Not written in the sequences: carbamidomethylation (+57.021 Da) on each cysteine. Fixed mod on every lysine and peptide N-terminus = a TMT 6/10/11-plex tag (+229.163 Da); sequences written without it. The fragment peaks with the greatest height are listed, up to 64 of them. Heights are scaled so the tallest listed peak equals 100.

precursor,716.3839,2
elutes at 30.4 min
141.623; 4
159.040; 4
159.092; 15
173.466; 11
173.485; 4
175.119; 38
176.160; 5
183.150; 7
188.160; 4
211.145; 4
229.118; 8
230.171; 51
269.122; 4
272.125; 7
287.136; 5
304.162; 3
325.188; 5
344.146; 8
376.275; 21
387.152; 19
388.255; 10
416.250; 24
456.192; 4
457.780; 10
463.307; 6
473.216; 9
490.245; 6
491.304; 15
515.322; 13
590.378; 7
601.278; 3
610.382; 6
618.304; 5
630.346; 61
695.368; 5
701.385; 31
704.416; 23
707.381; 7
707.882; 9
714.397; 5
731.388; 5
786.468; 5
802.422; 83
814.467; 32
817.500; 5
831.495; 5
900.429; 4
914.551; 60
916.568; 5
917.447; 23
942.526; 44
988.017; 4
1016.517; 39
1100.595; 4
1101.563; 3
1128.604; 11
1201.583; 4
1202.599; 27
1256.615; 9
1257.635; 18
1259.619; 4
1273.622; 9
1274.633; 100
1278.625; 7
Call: WVDALQWER
How sure: 0.99
Mods: only the fixed ones
Molecular formula: C64[13C]4H99N16[15N]O17
Theoretical neutral mass: 1430.7509 Da
Error: +1.6 ppm
Bonds covered: 8 of 8
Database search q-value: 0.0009
From protein: Carboxypeptidase (CHLRE_06g279400v5, A8J1Y2)
Protein positions: 387-395
Species: Chlamydomonas reinhardtii
Order taken from the database: none
Explained peaks: 159.092 Imm-W; 175.119 y1; 230.171 cleaved tag; 287.136 y2-NH3; 304.162 y2; 388.255 a1; 416.250 b1; 473.216 y3-NH3; 490.245 y3; 515.322 b2; 601.278 y4-NH3; 618.304 y4; 630.346 b3; 701.385 b4; 707.381 precursor-H2O^2; 707.882 precursor-H2O^2+i; 731.388 y5; 786.468 a5; 802.422 y6; 814.467 b5; 900.429 y7-NH3; 917.447 y7; 942.526 b6; 1016.517 y8; 1128.604 b7

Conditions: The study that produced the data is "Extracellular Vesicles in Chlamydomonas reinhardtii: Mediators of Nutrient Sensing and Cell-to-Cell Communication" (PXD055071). The sample was taken from Chlamydomonas reinhardtii. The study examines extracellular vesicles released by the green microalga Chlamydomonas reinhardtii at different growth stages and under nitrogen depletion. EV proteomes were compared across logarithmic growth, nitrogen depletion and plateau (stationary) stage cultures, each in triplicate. Conditions of this sample: material: extracellular vesicles from culture medium. Enzyme: trypsin. How were the spectra acquired? On Orbitrap Fusion, using HCD.